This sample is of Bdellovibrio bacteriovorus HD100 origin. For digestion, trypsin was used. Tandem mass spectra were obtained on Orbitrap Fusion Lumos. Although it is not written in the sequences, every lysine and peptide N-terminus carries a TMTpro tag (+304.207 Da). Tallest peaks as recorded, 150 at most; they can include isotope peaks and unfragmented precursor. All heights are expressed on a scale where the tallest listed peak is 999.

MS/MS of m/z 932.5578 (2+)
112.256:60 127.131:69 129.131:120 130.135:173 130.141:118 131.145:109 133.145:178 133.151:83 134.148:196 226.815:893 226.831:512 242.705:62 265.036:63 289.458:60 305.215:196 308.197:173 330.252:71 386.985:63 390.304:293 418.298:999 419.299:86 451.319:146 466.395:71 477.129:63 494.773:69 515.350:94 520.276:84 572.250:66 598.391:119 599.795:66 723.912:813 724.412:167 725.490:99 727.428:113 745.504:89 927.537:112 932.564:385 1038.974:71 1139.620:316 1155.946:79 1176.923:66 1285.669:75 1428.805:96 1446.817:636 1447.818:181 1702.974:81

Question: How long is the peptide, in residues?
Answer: Its length is 11 residues.

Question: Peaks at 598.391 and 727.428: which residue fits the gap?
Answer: The gap comes to 129.037. The residue that fits is glutamate (E), residue mass 129.043.

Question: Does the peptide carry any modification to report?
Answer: None.

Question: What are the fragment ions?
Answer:
- 418.298: b1
- 723.912: y10^2
- 1446.817: y10
- 1139.620: y7
- 390.304: a1
- 134.148: tag reporter
- 305.215: tag ion
- 1447.818: y10 isotope
- 133.145: tag reporter
- 130.135: tag reporter
- 308.197: internal-PPL
- 724.412: y10^2 isotope
- 451.319: y1
- 129.131: tag reporter
- 598.391: y2
- 130.141: tag reporter
- 727.428: y3
- 927.537: y5
- 131.145: tag reporter
- 725.490: b4
- 1428.805: y10-H2O
- 515.350: b2
- 419.299: b1 isotope
- 520.276: internal-PPLPD
- 133.151: tag reporter
- 127.131: tag reporter

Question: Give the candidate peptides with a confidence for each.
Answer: LPPLPDSIEFK
Confidence: 99%

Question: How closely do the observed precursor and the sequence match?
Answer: Theoretical m/z = 932.5574, thus error = +0.4 ppm.